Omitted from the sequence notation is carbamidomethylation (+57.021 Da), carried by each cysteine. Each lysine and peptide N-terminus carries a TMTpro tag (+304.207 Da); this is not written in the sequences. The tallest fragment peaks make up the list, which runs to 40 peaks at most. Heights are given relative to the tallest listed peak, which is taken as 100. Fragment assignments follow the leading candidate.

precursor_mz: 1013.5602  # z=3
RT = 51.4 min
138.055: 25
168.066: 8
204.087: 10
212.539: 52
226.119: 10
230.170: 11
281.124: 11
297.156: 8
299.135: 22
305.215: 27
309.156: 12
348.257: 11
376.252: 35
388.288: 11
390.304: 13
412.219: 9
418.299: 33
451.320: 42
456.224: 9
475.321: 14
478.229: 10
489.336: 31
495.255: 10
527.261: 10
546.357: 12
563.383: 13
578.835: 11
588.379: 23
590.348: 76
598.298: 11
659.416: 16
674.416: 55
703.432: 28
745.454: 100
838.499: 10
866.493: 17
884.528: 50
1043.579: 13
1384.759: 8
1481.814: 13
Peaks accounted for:
* 451.320 = y1
* 588.379 = y2
* 659.416 = y3
* 884.528 = y5
* 1384.759 = y10
* 1481.814 = y11
* 376.252 = b1
* 489.336 = b2
* 546.357 = b3
* 674.416 = b4
* 745.454 = b5
* 1043.579 = b8
* 348.257 = a1
* 226.119 = int PQ
* 281.124 = int PSN-H2O
* 297.156 = int QAP
* 299.135 = int PSN
* 309.156 = int NPP
* 412.219 = int PSNL
* 456.224 = int PPNF
* 527.261 = int PPNFA
* 598.298 = int PPNFAA
* 305.215 = intact tag
Leading candidate: AIGQAPSNLTVSNPPNFAAPQAHK (high, 99%)
Calculated mass: 3037.6594 Da
Precursor mass error: -0.2 ppm
Intensity explained: 61%
Backbone bonds with an ion: 12 of 23
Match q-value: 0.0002
Source protein: Nuclear receptor coactivator 6 (Ncoa6, G3V8C9)
Residues: 1277-1300
Species: Rattus norvegicus
Precursor neutral mass: 3037.659 Da
Order taken from the database: P6-N8, L9-N13, P15-A19, P20-Q21

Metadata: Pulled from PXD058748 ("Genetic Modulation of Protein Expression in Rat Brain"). In terms of species, the sample is from Rattus norvegicus. Digestion was done with trypsin. How were the spectra acquired? On Orbitrap Fusion, using HCD.